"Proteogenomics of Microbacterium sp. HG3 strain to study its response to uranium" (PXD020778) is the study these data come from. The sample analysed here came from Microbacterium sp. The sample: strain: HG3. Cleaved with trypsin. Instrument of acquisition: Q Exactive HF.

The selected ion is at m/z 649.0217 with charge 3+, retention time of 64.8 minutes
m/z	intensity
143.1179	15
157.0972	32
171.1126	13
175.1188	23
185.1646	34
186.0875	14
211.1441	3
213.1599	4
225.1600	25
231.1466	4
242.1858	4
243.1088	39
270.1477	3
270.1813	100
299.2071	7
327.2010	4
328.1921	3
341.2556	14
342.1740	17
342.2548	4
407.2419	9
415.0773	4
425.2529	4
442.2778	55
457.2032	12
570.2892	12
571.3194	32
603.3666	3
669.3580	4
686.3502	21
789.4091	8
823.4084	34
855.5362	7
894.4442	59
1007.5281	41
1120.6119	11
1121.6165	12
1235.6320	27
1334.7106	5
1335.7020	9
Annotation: y1 +R 175.1188, y4 +PGI 442.2778, y5 +E 571.3194, y6 +D 686.3502, y7 +H 823.4084, y8 +A 894.4442, y9 +I 1007.5281, y10 +I 1120.6119, y11 +D 1235.6320, y12 +V 1334.7106, b2 +VG 157.0972, b3 +L 270.1813, y4-NH3 425.2529, a3 242.1858, int. GL-CO 143.1179, int. GL 171.1126, int. LV-CO 185.1646, int. GQ 186.0875, int. LV 213.1599, int. GGQ 243.1088, int. GLVG 327.2010, y10 isotope 1121.6165
Best candidate: VGLVGGQVDIIAHDEPGIR, probability 99%
PTMs: none; Mass error: +0.2 ppm; Explained intensity: 80%; Cleavages seen: 12 of 18; Stretches of unproven order: V1-G2, V4-Q7, P16-I18